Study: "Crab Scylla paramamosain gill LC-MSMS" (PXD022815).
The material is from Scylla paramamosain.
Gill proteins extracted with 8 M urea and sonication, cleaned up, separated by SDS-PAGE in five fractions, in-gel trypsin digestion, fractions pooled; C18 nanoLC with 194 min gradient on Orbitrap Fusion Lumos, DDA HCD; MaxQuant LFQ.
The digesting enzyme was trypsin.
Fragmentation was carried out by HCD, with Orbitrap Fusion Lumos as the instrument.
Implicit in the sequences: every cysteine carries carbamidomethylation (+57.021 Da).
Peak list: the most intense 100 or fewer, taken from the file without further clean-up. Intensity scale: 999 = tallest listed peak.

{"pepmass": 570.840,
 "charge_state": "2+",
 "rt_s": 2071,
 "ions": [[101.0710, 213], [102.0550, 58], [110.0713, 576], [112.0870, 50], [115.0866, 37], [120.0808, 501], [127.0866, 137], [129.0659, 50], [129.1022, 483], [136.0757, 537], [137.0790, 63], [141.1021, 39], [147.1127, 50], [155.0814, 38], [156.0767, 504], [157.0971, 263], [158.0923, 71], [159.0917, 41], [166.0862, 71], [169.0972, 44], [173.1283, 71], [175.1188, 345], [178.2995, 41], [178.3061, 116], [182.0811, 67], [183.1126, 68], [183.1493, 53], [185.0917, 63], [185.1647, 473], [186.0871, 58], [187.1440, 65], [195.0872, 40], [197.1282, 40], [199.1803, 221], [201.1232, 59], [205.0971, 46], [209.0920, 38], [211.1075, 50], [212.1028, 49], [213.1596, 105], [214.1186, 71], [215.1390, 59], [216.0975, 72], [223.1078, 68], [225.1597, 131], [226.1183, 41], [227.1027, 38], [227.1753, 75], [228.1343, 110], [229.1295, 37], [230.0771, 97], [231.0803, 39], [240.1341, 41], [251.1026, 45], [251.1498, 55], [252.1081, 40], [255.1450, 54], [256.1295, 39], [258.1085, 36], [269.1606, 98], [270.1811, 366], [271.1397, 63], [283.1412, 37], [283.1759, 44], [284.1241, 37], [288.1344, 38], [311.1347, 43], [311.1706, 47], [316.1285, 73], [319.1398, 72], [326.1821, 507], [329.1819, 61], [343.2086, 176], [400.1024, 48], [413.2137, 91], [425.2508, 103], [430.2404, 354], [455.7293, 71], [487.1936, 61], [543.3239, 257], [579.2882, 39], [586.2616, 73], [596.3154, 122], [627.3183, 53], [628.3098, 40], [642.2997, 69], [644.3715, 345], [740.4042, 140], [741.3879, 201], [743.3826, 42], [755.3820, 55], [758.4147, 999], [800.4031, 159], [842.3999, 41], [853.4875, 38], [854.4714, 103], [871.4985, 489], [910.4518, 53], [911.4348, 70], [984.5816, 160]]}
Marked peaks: y1 = 175.1188, y3 = 343.2086, y4 = 430.2404, y5 = 543.3239, y6 = 644.3715, y7 = 758.4147, y8 = 871.4985, y9 = 984.5816, b2 = 157.0971, b3 = 270.1811, y1-NH3 = 158.0923, y2-NH3 = 229.1295, y3-NH3 = 326.1821, y4-NH3 = 413.2137, y7-H2O = 740.4042, y7-NH3 = 741.3879, y8-H2O = 853.4875, y8-NH3 = 854.4714, a2 = 129.1022, internal PA-CO = 141.1021, internal PA = 169.0972, internal LS-CO = 173.1283, internal LS-H2O = 183.1126, internal SP = 185.0917, internal VL-CO = 185.1647, internal TL-CO = 187.1440, internal TL-H2O = 197.1282, internal LL-CO = 199.1803, internal LS = 201.1232, internal VL = 213.1596, internal TL = 215.1390, internal NT = 216.0975, internal LL = 227.1753, internal LN = 228.1343, internal SPA = 256.1295, internal LNT-H2O = 311.1706, internal LNT = 329.1819, Imm-R-NH3 = 112.0870
Peptide: GVLLNTLSPAR [very strong]
PTMs: none | Molecular formula: C50H89N15O15 | Share of listed intensity explained: 55% | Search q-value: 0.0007 | Protein match: Saccharopine dehydrogenase (NAD(+), L-glutamate-forming) (O3P69_019927, A0AAW0SM31) | Organism: Scylla paramamosain | Precursor neutral mass: 1139.665 Da